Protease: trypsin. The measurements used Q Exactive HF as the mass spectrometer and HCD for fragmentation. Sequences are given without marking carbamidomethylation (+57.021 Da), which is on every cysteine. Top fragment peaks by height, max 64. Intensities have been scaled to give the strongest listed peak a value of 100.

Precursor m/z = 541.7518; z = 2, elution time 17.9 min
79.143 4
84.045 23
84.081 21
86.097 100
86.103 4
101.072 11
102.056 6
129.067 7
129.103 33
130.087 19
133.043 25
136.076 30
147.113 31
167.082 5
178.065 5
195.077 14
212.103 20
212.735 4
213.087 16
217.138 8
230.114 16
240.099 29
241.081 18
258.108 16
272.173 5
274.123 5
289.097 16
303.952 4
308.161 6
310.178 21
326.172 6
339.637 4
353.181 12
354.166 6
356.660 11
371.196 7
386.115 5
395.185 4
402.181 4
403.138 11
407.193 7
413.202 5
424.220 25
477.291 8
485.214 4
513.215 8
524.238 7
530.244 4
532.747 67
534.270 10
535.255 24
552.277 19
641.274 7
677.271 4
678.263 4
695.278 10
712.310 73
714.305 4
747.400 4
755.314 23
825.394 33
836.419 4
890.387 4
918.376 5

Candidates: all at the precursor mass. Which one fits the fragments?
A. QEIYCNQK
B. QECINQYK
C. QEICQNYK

Candidate C. b and y ions matched to peaks: 7 for A, 6 for B and 10 for C.

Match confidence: very high
Identified fragments: 86.097 Imm-L/I, 712.310 y5, 532.747 parent-H2O++, 129.103 y1-H2O, 825.394 y6, 147.113 y1, 136.076 Imm-Y, 240.099 b2-H2O, 133.043 Imm-C(cam), 424.220 y3, 535.255 y4-NH3, 84.045 Imm-E-H2O, 755.314 b6-H2O, 310.178 y2, 84.081 Imm-K-NH3, 552.277 y4, 130.087 y1-NH3, 241.081 b2-NH3, 230.114 a2, 258.108 b2, 289.097 int(CQ), 353.181 b3-H2O, 101.072 a1, 356.660 y5++, 403.138 int(CQN), 695.278 y5-NH3, 534.270 y4-H2O, 513.215 b4-H2O, 407.193 y3-NH3, 641.274 b5-H2O, 371.196 b3, 102.056 Imm-E, 354.166 b3-NH3, 413.202 y6++, 274.123 int(IC), 918.376 b7-H2O, 402.181 int(ICQ)